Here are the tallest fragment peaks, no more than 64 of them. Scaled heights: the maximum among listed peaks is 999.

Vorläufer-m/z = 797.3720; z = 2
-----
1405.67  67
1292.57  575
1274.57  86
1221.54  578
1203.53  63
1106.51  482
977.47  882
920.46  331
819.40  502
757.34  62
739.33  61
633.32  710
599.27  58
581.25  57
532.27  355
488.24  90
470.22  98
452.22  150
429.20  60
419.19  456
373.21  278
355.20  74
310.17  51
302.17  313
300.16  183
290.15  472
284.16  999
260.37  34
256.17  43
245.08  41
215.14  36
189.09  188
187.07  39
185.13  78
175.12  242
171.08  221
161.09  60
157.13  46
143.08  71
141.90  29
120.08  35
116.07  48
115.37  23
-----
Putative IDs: {"STIADEGTWTLEDR": 0.99}
Modified residues: none
Formula: C67H104N18O27
Share of listed intensity explained: 92%
Taxon: Homo sapiens
Neutral mass: 1592.729 Da
Stretches of unproven order: S1-T2, G7-T8
Fragment assignments:
| m/z | ion |
|---|---|
| 175.12 | y1 +R |
| 290.15 | y2 +D |
| 419.19 | y3 +E |
| 532.27 | y4 +L |
| 633.32 | y5 +T |
| 819.40 | y6 +W |
| 977.47 | y8 +GT |
| 1106.51 | y9 +E |
| 1221.54 | y10 +D |
| 1292.57 | y11 +A |
| 1405.67 | y12 +I |
| 189.09 | b2 +ST |
| 302.17 | b3 +I |
| 373.21 | b4 +A |
| 488.24 | b5 +D |
| 452.22 | y7-17^2 |
| 1203.53 | y10-18 |
| 1274.57 | y11-18 |
| 171.08 | b2-18 |
| 284.16 | b3-18 |
| 355.20 | b4-18 |
| 470.22 | b5-18 |
| 599.27 | b6-18 |
| 757.34 | b8-18 |
| 161.09 | a2 |
| 157.13 | internal-IA-28 |
| 185.13 | internal-IA |
| 187.07 | internal-AD |
| 215.14 | internal-TI |
| 245.08 | internal-DE |
| 300.16 | internal-IAD |
| 429.20 | internal-IADE |

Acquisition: Sample origin: Homo sapiens. The fragmentation method was HCD.